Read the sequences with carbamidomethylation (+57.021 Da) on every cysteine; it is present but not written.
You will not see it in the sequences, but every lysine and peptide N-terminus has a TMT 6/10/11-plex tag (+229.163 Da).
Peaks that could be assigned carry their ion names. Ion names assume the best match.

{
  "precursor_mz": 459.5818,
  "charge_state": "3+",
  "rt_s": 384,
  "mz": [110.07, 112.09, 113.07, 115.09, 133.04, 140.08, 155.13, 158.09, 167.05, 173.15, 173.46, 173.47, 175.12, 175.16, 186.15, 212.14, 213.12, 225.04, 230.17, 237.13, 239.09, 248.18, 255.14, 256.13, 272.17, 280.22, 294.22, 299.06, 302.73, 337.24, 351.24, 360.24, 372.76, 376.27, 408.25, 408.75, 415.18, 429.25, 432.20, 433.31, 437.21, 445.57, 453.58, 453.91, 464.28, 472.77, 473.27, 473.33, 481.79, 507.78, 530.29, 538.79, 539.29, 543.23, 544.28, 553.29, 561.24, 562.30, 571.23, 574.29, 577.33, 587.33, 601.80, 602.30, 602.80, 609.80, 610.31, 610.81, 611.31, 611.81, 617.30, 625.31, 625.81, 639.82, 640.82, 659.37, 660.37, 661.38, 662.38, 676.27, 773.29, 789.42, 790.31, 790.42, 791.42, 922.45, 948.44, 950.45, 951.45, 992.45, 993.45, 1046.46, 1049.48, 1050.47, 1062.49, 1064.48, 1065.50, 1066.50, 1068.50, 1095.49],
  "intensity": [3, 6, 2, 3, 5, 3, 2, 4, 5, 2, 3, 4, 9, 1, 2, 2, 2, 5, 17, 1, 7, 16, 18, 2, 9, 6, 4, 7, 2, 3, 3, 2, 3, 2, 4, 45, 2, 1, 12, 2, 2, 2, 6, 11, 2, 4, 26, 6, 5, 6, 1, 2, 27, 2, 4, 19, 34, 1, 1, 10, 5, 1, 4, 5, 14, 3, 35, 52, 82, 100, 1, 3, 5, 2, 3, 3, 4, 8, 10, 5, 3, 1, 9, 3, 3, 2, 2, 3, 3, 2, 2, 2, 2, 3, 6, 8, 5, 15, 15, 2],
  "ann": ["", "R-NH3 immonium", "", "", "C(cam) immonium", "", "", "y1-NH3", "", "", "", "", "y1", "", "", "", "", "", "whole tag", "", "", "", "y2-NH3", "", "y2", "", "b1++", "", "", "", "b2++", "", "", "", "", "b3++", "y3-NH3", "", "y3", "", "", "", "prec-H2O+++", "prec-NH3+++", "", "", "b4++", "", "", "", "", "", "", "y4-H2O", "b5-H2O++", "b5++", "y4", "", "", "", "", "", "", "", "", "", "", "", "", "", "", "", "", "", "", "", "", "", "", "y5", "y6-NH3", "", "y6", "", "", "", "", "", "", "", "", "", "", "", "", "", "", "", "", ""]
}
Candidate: KNDECPR
Estimated probability: 0.99
Intensity explained: 30%
Cleavages seen: 6 of 6
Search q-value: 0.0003
Protein's organism: Chaetomium thermophilum

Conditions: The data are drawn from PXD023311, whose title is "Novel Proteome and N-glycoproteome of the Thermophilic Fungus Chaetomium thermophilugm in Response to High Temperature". The sample is from Thermochaetoides thermophila. The sample: strain: CGMCC 3.17990; material: mycelium; medium: CCM medium; time: 3 days growth; temperature: 30, 50 and 55 °C mixed in one TMT set; fraction: 12. The proteins had been digested by trypsin. Mass spectrometer Q Exactive Plus, fragmentation HCD.